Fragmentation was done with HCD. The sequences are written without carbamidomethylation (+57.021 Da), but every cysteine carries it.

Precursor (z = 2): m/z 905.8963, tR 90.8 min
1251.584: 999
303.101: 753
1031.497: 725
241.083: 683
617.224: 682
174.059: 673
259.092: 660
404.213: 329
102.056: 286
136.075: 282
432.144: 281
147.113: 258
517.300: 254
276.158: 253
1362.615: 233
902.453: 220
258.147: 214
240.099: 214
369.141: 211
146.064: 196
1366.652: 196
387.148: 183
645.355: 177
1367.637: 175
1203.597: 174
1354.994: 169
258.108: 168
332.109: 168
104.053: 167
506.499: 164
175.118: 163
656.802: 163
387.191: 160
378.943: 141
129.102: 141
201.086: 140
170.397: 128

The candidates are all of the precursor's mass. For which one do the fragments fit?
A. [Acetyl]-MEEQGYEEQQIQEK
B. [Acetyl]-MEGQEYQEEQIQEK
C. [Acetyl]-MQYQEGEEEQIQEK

The answer is A. The number of matched b and y ions is 12 for A, 9 for B and 6 for C.

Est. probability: 99%
Fragment assignments:
147.11: y1
276.16: y2
404.21: y3
517.30: y4
645.36: y5
902.45: y7
1031.50: y8
1251.58: y10
174.06: b1
303.10: b2
432.14: b3
617.22: b5
129.10: y1-H2O
258.15: y2-H2O
387.19: y3-NH3
1362.62: y11-NH3
146.06: a1
240.10: int. EQ-H2O
241.08: int. EE-H2O
258.11: int. EQ
259.09: int. EE
369.14: int. EEQ-H2O
387.15: int. EEQ
102.06: E immonium
104.05: M immonium
136.08: Y immonium